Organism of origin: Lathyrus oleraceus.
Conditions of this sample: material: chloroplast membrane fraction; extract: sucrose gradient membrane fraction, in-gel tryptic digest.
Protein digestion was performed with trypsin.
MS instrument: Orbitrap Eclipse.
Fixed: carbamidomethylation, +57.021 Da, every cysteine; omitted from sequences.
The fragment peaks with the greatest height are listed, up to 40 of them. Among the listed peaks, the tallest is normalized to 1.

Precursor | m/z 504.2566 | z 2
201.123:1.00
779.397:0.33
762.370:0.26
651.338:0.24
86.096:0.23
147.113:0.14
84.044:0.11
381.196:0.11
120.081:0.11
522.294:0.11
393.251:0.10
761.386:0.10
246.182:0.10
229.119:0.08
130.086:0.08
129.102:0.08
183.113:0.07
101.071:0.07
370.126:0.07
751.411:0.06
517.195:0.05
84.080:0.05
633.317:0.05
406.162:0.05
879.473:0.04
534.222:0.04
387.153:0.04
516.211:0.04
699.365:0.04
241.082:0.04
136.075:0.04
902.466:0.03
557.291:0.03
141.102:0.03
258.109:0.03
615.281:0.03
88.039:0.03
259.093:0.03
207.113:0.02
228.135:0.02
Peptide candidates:
1. DLQEEFVK: confident
Modified residues: none
Formula: C45H70N10O16
Mass error: +1.5 ppm
Explained intensity: 85%
Cleavages seen: 6 of 7
Order not fixed by the main ion series: D1-L2
Interpreted peaks:
201.123:1.00 a2
779.397:0.33 y6
762.370:0.26 y6-NH3
651.338:0.24 y5
86.096:0.23 imm. L/I
147.113:0.14 y1
84.044:0.11 imm. E-H2O
381.196:0.11 y6-H2O(2+)
120.081:0.11 imm. F
522.294:0.11 y4
393.251:0.10 y3
761.386:0.10 y6-H2O
246.182:0.10 y2
229.119:0.08 b2
130.086:0.08 y1-NH3
129.102:0.08 y1-H2O
183.113:0.07 ?
101.071:0.07 imm. Q
370.126:0.07 ?
751.411:0.06 ?
517.195:0.05 ?
84.080:0.05 imm. K-NH3
633.317:0.05 ?
406.162:0.05 int. EEF
879.473:0.04 ?
534.222:0.04 int. QEEF
387.153:0.04 int. QEE
516.211:0.04 ?
699.365:0.04 ?
241.082:0.04 int. EE-H2O
136.075:0.04 ?
902.466:0.03 ?
557.291:0.03 ?
141.102:0.03 ?
258.109:0.03 int. QE
615.281:0.03 ?
88.039:0.03 a1
259.093:0.03 int. EE
207.113:0.02 ?
228.135:0.02 ?